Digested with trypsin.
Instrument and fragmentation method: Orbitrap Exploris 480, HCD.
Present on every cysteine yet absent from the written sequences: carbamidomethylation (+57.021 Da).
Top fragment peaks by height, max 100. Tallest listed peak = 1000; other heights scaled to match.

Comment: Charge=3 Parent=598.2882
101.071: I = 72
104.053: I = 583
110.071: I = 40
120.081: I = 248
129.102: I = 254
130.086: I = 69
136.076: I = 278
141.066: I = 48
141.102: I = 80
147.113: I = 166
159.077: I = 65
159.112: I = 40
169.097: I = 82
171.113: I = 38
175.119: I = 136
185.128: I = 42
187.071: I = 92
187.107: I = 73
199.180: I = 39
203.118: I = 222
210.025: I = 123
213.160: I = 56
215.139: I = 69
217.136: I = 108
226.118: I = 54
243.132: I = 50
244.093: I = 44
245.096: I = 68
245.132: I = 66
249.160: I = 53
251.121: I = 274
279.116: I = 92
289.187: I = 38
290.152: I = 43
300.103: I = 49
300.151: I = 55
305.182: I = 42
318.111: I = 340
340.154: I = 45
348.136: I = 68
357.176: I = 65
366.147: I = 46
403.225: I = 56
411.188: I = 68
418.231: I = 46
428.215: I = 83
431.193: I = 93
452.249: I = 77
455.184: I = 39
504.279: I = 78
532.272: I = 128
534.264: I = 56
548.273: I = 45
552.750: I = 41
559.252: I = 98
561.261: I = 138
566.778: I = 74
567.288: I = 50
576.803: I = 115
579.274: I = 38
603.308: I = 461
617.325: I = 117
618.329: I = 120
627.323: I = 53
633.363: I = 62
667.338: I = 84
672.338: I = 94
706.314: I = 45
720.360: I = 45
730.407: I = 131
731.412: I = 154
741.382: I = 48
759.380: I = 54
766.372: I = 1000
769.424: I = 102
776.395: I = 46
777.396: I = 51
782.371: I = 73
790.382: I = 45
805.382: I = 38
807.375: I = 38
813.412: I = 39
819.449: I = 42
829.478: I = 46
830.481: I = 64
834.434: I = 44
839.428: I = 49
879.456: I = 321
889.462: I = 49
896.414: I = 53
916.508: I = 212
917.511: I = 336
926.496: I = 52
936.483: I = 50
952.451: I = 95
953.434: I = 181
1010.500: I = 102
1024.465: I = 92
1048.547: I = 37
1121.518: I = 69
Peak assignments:
mz,ion
147.113,y1+
289.187,y3+
504.279,y5+
667.338,y6+
782.371,y7+
896.414,y8+
953.434,y9+
1024.465,y10+
1121.518,y11+
561.261,y11++
244.093,b2+
357.176,b3+
428.215,b4+
559.252,b5+
672.338,b6+
129.102,y1-H2O+
130.086,y1-NH3+
552.750,y11-NH3++
766.372,y15-H2O++
340.154,b3-NH3+
411.188,b4-NH3+
101.071,a1+
226.118,internal-PAG
431.193,internal-DIAM
104.053,imm M
136.076,imm Y
Interpretation: QDIAMLPAGNDYSQAAK - 0.99
Mods: none | Monoisotopic mass: 1791.8461 Da | Precursor error: -1.9 ppm | Intensity explained: 37% | Backbone bonds with an ion: 13 of 16 | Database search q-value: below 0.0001 | Measured neutral mass: 1791.843 Da | Residues the ladder does not order: Q1-D2, S13-Q14
Looks chimeric with: FMSVLAQDGVK, charge 2, m/z 597.81; its peaks: b2+ 279.116, b3+ 366.147, y4+ 418.231, y6+ 617.325, y7+ 730.407, b7+ 777.396, y8+ 829.478, y9+ 916.508